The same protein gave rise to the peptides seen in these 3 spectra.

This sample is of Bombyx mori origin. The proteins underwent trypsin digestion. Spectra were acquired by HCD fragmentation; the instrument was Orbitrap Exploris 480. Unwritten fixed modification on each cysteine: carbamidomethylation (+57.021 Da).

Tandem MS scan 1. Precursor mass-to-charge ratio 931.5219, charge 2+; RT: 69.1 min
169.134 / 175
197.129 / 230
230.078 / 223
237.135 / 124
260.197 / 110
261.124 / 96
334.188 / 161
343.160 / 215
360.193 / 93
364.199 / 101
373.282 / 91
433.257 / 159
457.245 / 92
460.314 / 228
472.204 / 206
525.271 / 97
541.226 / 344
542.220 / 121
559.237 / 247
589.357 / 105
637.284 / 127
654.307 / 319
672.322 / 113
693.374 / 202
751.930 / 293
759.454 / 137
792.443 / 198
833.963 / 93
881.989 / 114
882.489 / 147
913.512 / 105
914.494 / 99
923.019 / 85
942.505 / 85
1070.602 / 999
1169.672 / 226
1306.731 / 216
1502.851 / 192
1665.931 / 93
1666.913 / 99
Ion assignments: y6 at 759.454, y9 at 1070.602, y10 at 1169.672, y11 at 1306.731, y13 at 1502.851, y13 2+ at 751.930, y14 at 1665.931, y15 2+ at 881.989, b2 at 197.129, b3 at 360.193, b4 at 457.245, b6 at 693.374, b7 at 792.443, a2 at 169.134, int. VH at 237.135, int. PY at 261.124, int. PVH at 334.188, int. PVHV at 433.257, y15 2+ isotope at 882.489
Candidates: {"VPYPVHVPVDRPYPVK": "99%"}

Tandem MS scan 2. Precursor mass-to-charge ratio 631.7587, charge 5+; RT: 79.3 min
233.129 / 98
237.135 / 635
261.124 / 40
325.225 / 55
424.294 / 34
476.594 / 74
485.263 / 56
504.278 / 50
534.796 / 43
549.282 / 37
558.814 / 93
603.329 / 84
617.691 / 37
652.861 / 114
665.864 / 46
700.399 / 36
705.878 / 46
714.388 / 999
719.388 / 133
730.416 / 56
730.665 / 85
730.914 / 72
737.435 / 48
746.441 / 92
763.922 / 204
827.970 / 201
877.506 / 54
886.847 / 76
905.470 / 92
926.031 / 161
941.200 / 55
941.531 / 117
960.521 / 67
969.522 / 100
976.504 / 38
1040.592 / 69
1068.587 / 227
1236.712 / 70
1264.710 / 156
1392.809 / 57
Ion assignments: y4 at 504.278, y6 at 700.399, y8 at 960.521, y9 2+ at 558.814, y11 2+ at 665.864, y12 2+ at 714.388, y12 3+ at 476.594, y13 2+ at 763.922, y14 2+ at 827.970, y15 2+ at 877.506, y16 2+ at 926.031, y16 3+ at 617.691, y24 3+ at 886.847, y25 3+ at 941.200, b2 at 237.135, b11 2+ at 603.329, b12 2+ at 652.861, y12-NH3 2+ at 705.878, int. PY-CO at 233.129, int. PY at 261.124, int. PVK at 325.225, int. VPVK at 424.294, y25 3+ isotope at 941.531
Candidates: {"HVPYAVDRPVAVPVKVPVDRPYPVTVER": "99%"}
Likely co-fragmented peptide: ASEAWGITCLR (2+), giving y4 at 549.282, y6 at 719.388, y7 at 905.470, y8 at 976.504

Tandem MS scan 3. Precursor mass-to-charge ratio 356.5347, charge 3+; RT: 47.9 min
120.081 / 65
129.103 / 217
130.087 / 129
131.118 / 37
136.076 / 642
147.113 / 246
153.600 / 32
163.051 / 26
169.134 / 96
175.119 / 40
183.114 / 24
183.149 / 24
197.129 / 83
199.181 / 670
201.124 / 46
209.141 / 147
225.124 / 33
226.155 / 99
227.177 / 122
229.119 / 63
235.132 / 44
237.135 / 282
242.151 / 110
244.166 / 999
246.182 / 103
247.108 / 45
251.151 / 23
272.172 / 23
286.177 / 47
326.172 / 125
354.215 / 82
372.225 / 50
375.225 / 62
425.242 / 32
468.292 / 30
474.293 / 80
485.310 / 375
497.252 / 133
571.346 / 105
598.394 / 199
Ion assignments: y1 at 147.113, y2 at 246.182, y3 at 375.225, y4 at 474.293, y5 at 571.346, y5 2+ at 286.177, b2 at 237.135, b4 at 497.252, y1-H2O at 129.103, y1-NH3 at 130.087, a2 at 209.141, int. PVE at 326.172, int. PVEV at 425.242, Imm-Y at 136.076
Candidates: {"HVPYPVEVK": "99%"}

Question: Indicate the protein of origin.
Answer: Putative cuticle protein (BmorCPG13, C0H6E0).

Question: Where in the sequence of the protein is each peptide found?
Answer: VPYPVHVPVDRPYPVK (157-172), HVPYPVEVK (202-210), HVPYAVDRPVAVPVKVPVDRPYPVTVER (296-323).

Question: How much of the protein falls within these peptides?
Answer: Covered residues: 53/368 (14%).